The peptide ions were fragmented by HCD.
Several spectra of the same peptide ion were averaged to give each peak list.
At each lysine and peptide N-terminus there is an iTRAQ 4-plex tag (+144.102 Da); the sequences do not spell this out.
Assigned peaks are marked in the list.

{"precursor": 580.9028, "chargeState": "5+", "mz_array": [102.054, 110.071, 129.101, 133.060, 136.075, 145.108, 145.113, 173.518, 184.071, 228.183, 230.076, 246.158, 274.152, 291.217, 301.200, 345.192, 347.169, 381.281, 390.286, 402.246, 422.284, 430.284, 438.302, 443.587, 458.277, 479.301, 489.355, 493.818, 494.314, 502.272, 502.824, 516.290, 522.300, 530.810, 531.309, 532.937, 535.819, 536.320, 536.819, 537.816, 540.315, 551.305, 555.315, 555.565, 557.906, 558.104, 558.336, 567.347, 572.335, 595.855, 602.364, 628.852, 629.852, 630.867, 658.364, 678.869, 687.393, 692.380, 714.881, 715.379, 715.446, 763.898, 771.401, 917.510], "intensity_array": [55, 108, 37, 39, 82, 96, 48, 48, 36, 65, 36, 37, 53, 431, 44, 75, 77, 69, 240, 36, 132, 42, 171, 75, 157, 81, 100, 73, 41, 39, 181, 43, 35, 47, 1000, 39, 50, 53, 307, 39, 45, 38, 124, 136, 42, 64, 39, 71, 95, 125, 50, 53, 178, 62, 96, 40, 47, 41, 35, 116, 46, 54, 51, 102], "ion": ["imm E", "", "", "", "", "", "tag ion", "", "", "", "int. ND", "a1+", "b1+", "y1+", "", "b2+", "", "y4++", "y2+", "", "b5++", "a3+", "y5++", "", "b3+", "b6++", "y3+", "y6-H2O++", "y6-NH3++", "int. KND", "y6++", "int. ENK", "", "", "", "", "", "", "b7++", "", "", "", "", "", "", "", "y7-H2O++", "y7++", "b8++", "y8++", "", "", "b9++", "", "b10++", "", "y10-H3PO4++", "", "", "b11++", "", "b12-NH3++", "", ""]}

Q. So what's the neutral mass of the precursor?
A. The expression (m/z − 1.00728) × 5 evaluates to 2899.478 Da.

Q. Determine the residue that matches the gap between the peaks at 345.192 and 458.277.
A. A residue mass of 113.084, that of leucine or isoleucine (L/I), matches the observed gap of 113.085.

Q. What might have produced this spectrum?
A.
  EALIKNDADGNNS[+79.9663]GEENKVVK (99%)

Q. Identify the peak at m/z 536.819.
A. That peak, m/z 536.819, is b7++: the first 7 residues (EALIKND), charge 2+.

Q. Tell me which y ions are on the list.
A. y1, y2, y3, y4, y5, y6, y7 and y8.

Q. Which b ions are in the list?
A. b1, b2, b3, b5, b6, b7, b8, b9, b10 and b11.